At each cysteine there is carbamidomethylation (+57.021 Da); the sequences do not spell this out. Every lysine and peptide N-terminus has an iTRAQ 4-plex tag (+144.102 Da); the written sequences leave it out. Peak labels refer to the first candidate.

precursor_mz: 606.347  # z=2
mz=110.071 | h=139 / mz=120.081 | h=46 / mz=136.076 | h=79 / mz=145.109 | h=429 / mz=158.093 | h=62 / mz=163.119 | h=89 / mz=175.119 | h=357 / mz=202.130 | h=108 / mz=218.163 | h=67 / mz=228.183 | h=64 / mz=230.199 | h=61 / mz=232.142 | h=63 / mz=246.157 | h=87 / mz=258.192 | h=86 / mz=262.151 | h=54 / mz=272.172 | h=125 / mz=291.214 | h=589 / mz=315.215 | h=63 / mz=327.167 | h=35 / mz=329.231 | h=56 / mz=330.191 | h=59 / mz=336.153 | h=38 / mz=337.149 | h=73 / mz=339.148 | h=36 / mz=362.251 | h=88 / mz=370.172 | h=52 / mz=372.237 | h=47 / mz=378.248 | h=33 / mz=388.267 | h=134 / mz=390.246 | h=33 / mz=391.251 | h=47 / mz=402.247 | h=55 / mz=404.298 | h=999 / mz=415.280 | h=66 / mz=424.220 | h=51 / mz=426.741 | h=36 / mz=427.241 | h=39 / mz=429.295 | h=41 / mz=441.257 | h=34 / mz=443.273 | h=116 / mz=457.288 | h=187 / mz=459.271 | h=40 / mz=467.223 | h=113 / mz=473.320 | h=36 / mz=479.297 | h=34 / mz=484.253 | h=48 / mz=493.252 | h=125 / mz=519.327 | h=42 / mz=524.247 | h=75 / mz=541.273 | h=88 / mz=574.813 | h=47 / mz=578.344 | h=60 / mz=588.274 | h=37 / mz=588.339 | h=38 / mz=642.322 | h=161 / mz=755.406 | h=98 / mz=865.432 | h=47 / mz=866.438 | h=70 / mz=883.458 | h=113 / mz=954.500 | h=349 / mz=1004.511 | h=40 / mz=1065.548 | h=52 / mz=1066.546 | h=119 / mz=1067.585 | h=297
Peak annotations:
y1 +R	175.119
y4 +PPD	484.253
y5 +G	541.273
y6 +T	642.322
y7 +I	755.406
y8 +Q	883.458
y9 +A	954.500
b1 +I	258.192
b2 +A	329.231
b3 +Q	457.288
y1-NH3	158.093
y3-NH3	370.172
y4-NH3	467.223
y5-NH3	524.247
y8-NH3	866.438
a1	230.199
a3	429.295
whole tag	145.109
Peptide candidates:
- IAQITGPPDR, probability 0.99
Mods: only the fixed ones
Formula: C50[13C]3H90N15[15N]O16
Theoretical neutral mass: 1210.6792 Da
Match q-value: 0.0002
Neutral mass: 1210.679 Da
Stretches of unproven order: P7-D9

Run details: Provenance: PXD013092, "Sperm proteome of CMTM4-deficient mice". Source species: Mus musculus. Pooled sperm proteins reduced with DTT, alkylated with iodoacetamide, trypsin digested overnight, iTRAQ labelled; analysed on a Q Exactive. Recorded for this sample: material: sperm; itraq mix: Cmtm4 knockout and wild type. enzyme=trypsin. Recorded on Q Exactive.